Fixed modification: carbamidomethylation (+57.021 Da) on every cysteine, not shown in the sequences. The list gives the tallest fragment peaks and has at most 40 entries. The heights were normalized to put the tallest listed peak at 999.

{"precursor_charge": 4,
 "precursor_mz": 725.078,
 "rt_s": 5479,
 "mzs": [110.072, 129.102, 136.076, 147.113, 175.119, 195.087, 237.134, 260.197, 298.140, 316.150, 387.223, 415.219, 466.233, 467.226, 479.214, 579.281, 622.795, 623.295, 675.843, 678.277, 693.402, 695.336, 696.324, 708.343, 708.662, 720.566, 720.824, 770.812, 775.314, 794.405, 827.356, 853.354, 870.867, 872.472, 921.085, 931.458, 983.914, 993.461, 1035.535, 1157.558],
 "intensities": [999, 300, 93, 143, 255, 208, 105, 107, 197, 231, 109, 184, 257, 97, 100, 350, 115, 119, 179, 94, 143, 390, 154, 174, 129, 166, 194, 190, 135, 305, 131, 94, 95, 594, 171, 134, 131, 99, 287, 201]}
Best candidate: HGQEQ[Deamidated]GHHGQEEQGLSPEHVEVYER
Probability correct: 50%
Close rivals: HGQ[Deamidated]EQGHHGQEEQGLSPEHVEVYER [45%]
Taxon: Homo sapiens
Marked peaks under the best match: 110.072 = immonium H; 136.076 = immonium Y; 175.119 = y1; 195.087 = b2; 237.134 = int(HV); 466.233 = y7(2+); 467.226 = y3; 579.281 = y9(2+); 622.795 = y10(2+); 623.295 = y10(2+) iso1; 678.277 = b12(2+); 695.336 = y5; 708.343 = y18(3+); 720.566 = parent-18(4+); 720.824 = parent-17(4+); 770.812 = b14(2+); 775.314 = b7; 794.405 = y6; 827.356 = b15(2+); 870.867 = b16(2+); 931.458 = y7; 983.914 = b18(2+); 993.461 = y17(2+); 1157.558 = y9
Another precursor seems to contribute: VSEVYPEKEELK (2+), giving 147.113 = y1; 260.197 = y2; 316.150 = b3; 415.219 = b4; 872.472 = y7; 1035.535 = y8

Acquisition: The specimen is from Homo sapiens. Sample details: material: ejaculated spermatozoa. Fragmentation: HCD.